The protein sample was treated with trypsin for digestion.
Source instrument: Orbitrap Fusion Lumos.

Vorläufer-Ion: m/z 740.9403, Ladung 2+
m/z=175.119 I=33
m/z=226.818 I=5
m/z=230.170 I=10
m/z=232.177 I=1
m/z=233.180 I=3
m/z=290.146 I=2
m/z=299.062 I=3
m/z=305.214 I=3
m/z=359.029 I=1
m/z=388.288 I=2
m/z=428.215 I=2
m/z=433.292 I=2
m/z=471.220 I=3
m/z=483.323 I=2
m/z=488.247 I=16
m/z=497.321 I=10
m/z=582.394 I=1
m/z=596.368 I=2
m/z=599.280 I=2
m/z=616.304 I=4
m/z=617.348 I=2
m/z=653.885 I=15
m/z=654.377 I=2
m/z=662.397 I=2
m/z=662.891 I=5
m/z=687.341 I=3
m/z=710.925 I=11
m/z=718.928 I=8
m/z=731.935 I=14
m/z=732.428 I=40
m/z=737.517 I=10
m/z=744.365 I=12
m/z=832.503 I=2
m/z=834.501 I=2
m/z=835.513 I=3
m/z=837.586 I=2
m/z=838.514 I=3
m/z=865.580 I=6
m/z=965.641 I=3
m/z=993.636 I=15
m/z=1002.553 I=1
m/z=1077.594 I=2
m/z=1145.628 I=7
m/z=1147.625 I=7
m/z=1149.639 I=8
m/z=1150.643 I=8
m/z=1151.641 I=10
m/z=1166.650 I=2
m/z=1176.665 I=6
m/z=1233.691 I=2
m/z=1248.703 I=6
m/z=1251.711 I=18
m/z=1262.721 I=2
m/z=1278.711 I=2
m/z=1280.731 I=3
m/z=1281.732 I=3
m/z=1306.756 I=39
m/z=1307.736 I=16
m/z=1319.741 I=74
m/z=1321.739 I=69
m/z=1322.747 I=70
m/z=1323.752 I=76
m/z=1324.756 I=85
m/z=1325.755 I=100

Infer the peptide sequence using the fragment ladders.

Converting the precursor at m/z 740.9403 (2+) to neutral mass gives 1479.866 Da.

The y series is read from the C-terminus and starts from water plus a proton (19.018):
y1 175.119: +156.101 = R
y2 290.146: +115.027 = D
y4 488.247: +198.101 = maybe P + T; order not shown
y5 616.304: +128.057 = Q
y6 687.341: +71.037 = A
y7 744.365: +57.024 = G
Interval from the last y ion to the full peptide (MH+): 736.51 = K(+304.21) with the terminal +304.21

Series: b; read from: N-terminus; start: a proton (1.007):
b1 737.517: +736.510 = K(+304.21) with the terminal +304.21
b(n) 865.580: +128.063 = maybe Q, or A + G; order not shown
b(n) 993.636: +128.056 = Q
b(n) 1306.756: +313.120 = unidentified residues
From the end of the b ladder to the whole peptide (MH+, less water): 156.11 = R

These singly charged ions give only part of the sequence: [+304.2071]-K[+304.2071]GAQ{198.101}DR.

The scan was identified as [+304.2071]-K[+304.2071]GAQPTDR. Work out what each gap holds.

198.101: PT, 198.100 by calculation
Whole peptide: calculated 1479.865 Da, measured 1479.866.

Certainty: 98%
Peak annotations:
m/z 175.12: y1
m/z 290.15: y2
m/z 305.21: whole tag
m/z 471.22: y4-NH3
m/z 488.25: y4
m/z 497.32: b4^2
m/z 596.37: b6^2
m/z 599.28: y5-NH3
m/z 616.30: y5
m/z 653.89: b7^2
m/z 687.34: y6
m/z 731.94: precursor-H2O^2
m/z 732.43: precursor-NH3^2
m/z 737.52: b1
m/z 744.37: y7
m/z 837.59: a3
m/z 865.58: b3
m/z 965.64: a4
m/z 993.64: b4
m/z 1306.76: b7